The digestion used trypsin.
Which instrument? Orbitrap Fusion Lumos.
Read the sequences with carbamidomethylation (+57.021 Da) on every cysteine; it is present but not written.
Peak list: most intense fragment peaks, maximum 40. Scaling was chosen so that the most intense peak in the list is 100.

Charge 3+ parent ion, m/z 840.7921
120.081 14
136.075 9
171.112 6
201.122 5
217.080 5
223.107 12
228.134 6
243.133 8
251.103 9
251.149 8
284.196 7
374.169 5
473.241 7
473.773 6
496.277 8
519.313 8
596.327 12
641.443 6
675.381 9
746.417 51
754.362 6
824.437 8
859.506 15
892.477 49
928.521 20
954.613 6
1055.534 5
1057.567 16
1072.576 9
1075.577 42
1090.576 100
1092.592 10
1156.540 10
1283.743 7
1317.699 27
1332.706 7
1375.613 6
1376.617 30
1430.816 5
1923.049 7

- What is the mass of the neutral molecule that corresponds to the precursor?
  2519.354 Da, the result of (m/z minus 1.00728) times 3.

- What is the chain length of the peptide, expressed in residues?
  It has 23 residues.

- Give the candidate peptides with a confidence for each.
  HLPIDVAISEIEIPTPFEVTATK
Assignment confidence: 99%

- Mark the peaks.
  [(120.081, "immonium F"), (171.112, "VA internal"), (201.122, "IS internal"), (217.080, "SE internal"), (243.133, "EI internal"), (251.149, "b2"), (284.196, "VAI internal"), (374.169, "PFE internal"), (473.241, "PFEV internal"), (473.773, "b9 2+"), (496.277, "PIDVA internal"), (519.313, "y5"), (675.381, "b6"), (746.417, "b7"), (859.506, "b8"), (892.477, "y8"), (928.521, "b9-H2O"), (1057.567, "b10-H2O"), (1072.576, "y10-H2O"), (1075.577, "b10"), (1090.576, "y10"), (1092.592, "b20-H2O 2+"), (1317.699, "b12"), (1332.706, "y12")]

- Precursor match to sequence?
  Taking 840.7914 as the calculated m/z, the error equals +0.9 ppm.

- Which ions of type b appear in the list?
  b2, b6, b7, b8, b9, b10 and b12.